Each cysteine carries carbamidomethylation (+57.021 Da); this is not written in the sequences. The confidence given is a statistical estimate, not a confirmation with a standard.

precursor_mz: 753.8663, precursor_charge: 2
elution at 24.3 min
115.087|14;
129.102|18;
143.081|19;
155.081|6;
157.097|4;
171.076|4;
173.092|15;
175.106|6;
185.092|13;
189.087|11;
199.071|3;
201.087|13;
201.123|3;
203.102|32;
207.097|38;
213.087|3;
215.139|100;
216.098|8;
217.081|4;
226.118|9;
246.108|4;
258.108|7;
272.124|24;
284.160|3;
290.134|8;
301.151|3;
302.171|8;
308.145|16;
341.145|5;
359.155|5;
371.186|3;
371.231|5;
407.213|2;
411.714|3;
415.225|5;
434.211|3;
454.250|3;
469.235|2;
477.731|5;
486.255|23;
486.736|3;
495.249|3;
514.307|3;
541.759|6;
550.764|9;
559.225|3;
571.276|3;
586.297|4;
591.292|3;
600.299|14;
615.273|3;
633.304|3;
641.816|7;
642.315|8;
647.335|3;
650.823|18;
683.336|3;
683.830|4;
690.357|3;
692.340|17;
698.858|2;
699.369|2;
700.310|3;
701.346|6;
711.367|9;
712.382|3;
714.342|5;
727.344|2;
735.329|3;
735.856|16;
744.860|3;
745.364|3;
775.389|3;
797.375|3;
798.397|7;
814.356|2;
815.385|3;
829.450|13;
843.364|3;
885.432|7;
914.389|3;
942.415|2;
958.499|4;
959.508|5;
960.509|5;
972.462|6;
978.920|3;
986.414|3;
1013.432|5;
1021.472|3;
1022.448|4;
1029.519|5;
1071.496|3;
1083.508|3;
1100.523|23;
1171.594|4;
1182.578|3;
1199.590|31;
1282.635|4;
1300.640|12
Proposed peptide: KLEDPQSSSQVTTS (confidence 99%)
Modified residues: none
Precursor error: -1.9 ppm
Share of listed intensity explained: 41%
Bond coverage: 10 of 13
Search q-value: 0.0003
Protein: Thiamine transporter 1 (SLC19A2, O60779)
Protein positions: 484-497
Measured neutral mass: 1505.718 Da
Stretches of unproven order: K1-E3, P5-Q6
Matched peaks: y(2) 207.097, b(11) 1199.590, b(10) 1100.523, b(4) 486.255, b(12)^2+ 650.823, b(13)-H2O^2+ 692.340, y(3) 308.145, b(11)^2+ 600.299, b(12) 1300.640, y(2)-H2O 189.087, b(6) 711.367, b(10)^2+ 550.764, internal VTT 302.171, y(3)-H2O 290.134, b(12)-NH3^2+ 642.315, b(8) 885.432, b(12)-H2O^2+ 641.816, b(7) 798.397, b(10)-H2O^2+ 541.759, b(9) 972.462, b(13)^2+ 701.346, b(3) 371.231, internal DPQ 341.145, b(9)-H2O^2+ 477.731, a(11) 1171.594, b(12)-H2O 1282.635, parent-H2O^2+ M+1 745.364, internal VTT-H2O 284.160, parent-H2O^2+ 744.860, b(11)-H2O^2+ 591.292, internal PQSSSQ 615.273, b(8)-H2O^2+ 434.211, b(9)^2+ 486.736, y(10) 1021.472, y(4) 407.213

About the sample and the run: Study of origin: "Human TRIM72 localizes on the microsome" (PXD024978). Species of origin: Homo sapiens. Recorded for this sample: strain: HEK293T; material: TRIM72-bound microvesicle fraction (size exclusion chromatography); genotype: overexpression of 2xStrep-tagged human TRIM72; time: 48 h after transfection; extract: streptactin affinity purification and size exclusion fraction, FASP digest. Enzyme used for proteolysis: trypsin. The peptide ions were fragmented by HCD; the mass spectrometer was Q Exactive.